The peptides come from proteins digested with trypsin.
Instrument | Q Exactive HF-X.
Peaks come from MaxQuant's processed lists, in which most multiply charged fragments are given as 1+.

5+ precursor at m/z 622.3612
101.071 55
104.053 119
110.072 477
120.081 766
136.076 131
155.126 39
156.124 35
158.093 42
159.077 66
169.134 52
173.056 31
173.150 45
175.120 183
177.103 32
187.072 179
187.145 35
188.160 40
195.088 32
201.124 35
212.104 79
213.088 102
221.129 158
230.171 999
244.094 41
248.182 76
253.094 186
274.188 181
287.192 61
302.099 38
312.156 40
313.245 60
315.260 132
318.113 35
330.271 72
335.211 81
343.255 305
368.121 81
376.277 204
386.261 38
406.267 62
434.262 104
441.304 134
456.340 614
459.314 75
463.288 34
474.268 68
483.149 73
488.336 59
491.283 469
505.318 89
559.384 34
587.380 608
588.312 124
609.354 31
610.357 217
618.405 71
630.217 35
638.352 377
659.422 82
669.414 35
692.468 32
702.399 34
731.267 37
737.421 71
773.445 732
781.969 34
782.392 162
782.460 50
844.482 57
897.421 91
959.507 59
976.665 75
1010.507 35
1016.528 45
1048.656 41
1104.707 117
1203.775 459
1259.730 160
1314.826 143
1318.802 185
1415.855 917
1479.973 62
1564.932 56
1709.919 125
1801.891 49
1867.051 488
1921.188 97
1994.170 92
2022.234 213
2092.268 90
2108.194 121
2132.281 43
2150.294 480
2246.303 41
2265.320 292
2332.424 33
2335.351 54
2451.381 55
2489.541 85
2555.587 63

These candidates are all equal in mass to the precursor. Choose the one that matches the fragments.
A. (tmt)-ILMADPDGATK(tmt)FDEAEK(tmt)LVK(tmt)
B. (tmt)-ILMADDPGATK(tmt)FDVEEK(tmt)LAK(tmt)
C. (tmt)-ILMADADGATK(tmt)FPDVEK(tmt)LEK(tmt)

Answer: C
The b and y ions that match come to 6 for A, 6 for B and 18 for C.

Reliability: 99%
Peak identities: 104.053 Imm-M; 120.081 Imm-F; 230.171 cleaved tag; 244.094 int. ADG; 302.099 int. DAD; 312.156 int. PDV; 315.260 a1; 318.113 int. MAD; 343.255 b1; 376.277 y1; 456.340 b2; 488.336 y4(2+); 505.318 y2; 559.384 a3; 587.380 b3; 618.405 y3; 773.445 b5; 781.969 y9(2+); 844.482 b6; 959.507 b7; 1016.528 b8; 1104.707 y5; 1203.775 y6; 1318.802 y7; 1415.855 y8; 2092.268 y12; 2132.281 y13-NH3; 2246.303 y14-H2O; 2335.351 y15